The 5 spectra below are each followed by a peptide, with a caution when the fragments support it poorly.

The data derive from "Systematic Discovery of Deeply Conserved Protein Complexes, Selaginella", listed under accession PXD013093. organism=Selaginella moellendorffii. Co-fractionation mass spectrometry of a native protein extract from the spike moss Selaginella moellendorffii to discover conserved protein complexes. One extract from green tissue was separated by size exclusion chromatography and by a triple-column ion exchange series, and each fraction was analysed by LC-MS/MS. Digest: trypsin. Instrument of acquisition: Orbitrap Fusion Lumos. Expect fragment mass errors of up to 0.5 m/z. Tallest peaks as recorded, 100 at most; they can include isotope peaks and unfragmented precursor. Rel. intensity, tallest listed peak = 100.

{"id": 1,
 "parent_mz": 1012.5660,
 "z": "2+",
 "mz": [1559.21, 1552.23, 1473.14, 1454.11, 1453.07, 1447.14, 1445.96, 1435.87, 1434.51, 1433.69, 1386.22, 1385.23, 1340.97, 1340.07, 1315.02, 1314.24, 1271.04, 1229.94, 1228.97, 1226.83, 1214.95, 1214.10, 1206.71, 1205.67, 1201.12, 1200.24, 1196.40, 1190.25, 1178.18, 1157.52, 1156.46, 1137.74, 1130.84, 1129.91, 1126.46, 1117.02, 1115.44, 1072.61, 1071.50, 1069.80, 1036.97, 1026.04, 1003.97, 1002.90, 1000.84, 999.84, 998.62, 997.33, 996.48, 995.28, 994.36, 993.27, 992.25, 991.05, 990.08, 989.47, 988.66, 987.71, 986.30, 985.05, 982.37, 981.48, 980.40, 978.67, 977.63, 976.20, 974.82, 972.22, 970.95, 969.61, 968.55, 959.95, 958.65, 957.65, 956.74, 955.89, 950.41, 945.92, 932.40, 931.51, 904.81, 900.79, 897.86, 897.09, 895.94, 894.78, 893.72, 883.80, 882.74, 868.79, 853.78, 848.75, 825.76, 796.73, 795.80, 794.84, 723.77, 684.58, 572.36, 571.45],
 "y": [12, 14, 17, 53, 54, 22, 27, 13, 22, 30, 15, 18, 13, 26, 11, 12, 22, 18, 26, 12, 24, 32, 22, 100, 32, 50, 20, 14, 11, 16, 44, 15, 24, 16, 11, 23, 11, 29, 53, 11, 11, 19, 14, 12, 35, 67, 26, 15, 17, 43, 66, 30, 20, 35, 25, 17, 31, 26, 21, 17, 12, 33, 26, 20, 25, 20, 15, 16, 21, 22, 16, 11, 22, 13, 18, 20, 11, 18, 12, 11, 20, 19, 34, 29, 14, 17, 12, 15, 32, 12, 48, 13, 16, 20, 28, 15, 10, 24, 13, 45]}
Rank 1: TLLHSSGVVSSSAIIPGEIR at M+1 (high)
Theoretical neutral mass: 2022.1110 Da
Annotation: 571.45 = y5, 572.36 = y5 isotope, 684.58 = y6, 848.75 = y17++, 868.79 = y8, 894.78 = b9, 955.89 = y9, 981.48 = b10, 982.37 = b10 isotope, 1129.91 = y11, 1137.74 = b12-H2O, 1226.83 = b13, 1228.97 = y12, 1229.94 = y12 isotope, 1453.07 = b15, 1454.11 = b15 isotope

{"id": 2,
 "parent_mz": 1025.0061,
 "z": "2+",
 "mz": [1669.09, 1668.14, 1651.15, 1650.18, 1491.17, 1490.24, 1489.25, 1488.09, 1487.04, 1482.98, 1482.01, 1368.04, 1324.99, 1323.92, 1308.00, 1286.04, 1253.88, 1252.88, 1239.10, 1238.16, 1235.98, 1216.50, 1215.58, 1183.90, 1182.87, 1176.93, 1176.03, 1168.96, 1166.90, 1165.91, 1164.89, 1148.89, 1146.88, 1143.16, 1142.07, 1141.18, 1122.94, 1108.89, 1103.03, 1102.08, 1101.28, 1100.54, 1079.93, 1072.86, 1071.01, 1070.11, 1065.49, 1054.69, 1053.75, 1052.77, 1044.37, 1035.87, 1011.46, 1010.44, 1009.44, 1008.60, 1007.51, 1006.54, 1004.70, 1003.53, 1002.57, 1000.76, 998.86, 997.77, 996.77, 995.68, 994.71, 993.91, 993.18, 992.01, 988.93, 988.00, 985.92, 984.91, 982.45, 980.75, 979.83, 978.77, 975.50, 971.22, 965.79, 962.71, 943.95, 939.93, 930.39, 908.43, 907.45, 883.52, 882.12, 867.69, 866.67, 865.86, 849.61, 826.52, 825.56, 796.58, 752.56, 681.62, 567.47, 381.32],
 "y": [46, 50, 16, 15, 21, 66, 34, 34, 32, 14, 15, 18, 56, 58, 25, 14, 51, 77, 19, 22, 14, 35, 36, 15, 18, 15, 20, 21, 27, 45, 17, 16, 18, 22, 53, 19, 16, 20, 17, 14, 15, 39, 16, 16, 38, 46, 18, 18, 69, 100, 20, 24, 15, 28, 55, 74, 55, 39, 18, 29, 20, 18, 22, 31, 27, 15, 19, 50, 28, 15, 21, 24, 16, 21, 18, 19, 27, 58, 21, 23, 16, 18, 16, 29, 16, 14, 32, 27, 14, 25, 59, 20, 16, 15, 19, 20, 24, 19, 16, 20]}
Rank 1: AVLDYYASLWNANWPHK at M+1 (high)
Theoretical neutral mass: 2046.9952 Da
Annotation: 381.32 = y3 or b4-H2O, 567.47 = y4, 681.62 = y5, 752.56 = y6, 796.58 = b7, 849.61 = y7-NH3, 866.67 = y7, 867.69 = y7 isotope, 978.77 = b9-H2O, 979.83 = b9-H2O isotope, 996.77 = b9, 1052.77 = y8, 1053.75 = y8 isotope, 1164.89 = b10-H2O, 1165.91 = y9, 1166.90 = y9 isotope, 1182.87 = b10, 1183.90 = b10 isotope, 1252.88 = y10, 1253.88 = y10 isotope, 1323.92 = y11, 1324.99 = y11 isotope, 1368.04 = b12, 1482.01 = b13, 1482.98 = b13 isotope, 1487.04 = y12, 1488.09 = y12 isotope, 1668.14 = b14, 1669.09 = b14 isotope

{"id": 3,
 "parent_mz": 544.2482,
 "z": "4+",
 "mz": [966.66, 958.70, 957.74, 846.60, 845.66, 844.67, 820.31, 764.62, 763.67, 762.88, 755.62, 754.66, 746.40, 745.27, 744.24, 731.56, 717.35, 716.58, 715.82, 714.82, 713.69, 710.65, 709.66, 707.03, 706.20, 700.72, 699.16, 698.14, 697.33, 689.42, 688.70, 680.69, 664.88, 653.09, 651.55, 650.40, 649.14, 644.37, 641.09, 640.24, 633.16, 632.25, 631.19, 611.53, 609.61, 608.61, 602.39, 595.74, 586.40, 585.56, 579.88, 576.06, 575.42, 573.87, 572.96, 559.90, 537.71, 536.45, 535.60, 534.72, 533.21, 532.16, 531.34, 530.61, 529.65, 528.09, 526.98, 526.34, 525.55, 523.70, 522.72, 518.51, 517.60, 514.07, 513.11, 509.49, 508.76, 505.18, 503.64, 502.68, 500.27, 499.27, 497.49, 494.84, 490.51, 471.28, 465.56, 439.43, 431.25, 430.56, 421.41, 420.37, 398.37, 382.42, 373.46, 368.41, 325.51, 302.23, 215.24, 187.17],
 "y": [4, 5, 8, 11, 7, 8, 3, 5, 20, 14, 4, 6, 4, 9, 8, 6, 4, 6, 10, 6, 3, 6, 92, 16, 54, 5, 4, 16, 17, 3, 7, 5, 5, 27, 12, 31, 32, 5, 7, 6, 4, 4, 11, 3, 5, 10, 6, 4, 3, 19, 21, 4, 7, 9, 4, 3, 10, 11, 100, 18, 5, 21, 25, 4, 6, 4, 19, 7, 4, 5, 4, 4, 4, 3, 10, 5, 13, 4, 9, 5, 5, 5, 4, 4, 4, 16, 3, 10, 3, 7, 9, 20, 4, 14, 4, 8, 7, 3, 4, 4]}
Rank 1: DKQYDLNFKEENNDGSEK at M+1 (fairly high); else DKQYDLNFKEEN[Deamidated]NDGSEK (very low)
Deamidation and a 13C precursor both add about 1 Da.
Theoretical neutral mass: 2171.9607 Da
Annotation (top candidate): 382.42 = b6++ or y7++, 420.37 = y4, 439.43 = b7++, 471.28 = y12+++ or b11+++, 513.11 = b8++, 535.60 = y5 or b4, 585.56 = b14+++, 649.14 = y11++, 650.40 = b5, 651.55 = b5 isotope, 706.20 = b11++ or y12++

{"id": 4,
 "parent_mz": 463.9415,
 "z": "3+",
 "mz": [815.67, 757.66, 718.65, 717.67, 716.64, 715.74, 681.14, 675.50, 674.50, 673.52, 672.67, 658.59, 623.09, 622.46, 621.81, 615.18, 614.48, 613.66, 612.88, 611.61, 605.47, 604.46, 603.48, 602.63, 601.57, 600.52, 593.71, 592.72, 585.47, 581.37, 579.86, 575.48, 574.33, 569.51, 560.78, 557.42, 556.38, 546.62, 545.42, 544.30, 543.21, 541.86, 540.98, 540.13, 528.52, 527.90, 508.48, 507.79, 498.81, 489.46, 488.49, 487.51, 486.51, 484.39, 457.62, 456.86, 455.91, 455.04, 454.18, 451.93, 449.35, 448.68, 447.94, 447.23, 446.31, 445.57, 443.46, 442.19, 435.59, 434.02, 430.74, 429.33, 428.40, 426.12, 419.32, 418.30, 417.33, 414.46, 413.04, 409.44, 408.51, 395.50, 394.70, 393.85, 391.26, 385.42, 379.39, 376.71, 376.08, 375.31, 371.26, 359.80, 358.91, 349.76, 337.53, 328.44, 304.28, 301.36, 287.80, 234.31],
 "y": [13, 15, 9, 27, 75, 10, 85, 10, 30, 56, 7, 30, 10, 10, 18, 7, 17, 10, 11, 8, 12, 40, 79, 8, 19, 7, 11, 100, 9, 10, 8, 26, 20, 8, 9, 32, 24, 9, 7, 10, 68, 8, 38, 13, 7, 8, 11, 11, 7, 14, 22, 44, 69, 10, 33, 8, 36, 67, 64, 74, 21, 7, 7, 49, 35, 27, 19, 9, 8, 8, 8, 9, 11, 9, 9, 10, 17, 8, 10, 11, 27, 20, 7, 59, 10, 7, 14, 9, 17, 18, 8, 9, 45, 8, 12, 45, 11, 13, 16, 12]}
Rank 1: KGTSISVLDIVEK at M+1 (high)
Theoretical neutral mass: 1387.7922 Da
Protein: Uncharacterized protein (SELMODRAFT_142659, D8R0M2)
Location: 29-41
Annotation: 287.80 = b6++, 337.53 = b7++, 358.91 = y6++, 375.31 = y3, 393.85 = b8++, 408.51 = y7++, 557.42 = b11++, 574.33 = b6, 603.48 = y5, 604.46 = y5 isotope, 673.52 = b7, 674.50 = b7 isotope, 716.64 = y6, 717.67 = y6 isotope, 815.67 = y7

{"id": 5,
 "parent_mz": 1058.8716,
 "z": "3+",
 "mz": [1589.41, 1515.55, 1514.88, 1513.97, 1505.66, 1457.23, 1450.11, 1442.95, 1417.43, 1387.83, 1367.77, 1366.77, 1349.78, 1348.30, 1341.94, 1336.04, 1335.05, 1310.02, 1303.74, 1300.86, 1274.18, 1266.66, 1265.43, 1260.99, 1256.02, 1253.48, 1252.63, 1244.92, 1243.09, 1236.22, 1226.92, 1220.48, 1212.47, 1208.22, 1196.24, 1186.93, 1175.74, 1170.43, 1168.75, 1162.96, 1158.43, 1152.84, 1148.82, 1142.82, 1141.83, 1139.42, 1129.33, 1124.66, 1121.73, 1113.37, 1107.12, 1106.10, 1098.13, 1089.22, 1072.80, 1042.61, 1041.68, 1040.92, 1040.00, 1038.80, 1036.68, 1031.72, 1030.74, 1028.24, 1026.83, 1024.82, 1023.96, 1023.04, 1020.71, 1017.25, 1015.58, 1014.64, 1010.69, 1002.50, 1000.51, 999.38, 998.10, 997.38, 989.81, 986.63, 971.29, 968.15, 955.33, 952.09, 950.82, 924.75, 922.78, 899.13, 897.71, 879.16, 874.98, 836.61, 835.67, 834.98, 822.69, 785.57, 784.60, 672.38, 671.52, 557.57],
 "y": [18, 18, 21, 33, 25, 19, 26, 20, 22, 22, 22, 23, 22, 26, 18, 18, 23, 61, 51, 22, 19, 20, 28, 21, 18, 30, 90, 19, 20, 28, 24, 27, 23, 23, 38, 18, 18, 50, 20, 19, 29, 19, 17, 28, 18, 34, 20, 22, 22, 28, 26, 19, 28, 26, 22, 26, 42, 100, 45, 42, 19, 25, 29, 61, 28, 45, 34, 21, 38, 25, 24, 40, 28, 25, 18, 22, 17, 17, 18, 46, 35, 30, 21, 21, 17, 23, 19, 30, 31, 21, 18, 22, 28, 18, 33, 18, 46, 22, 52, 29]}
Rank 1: ISGDAIFMSPTLTITIEEIDELITM[Oxidation]FEK at M+1 (medium)
Annotation: 557.57 = b6, 671.52 = y5, 672.38 = y5 isotope, 784.60 = y6, 785.57 = y6 isotope, 822.69 = b16-H2O++, 835.67 = b8, 897.71 = y7, 971.29 = y16++, 1017.25 = b19++, 1026.83 = y8, 1124.66 = y9-NH3, 1139.42 = b21++, 1141.83 = y9, 1170.43 = y20++, 1252.63 = b23++, 1450.11 = b26++ or y25-H2O++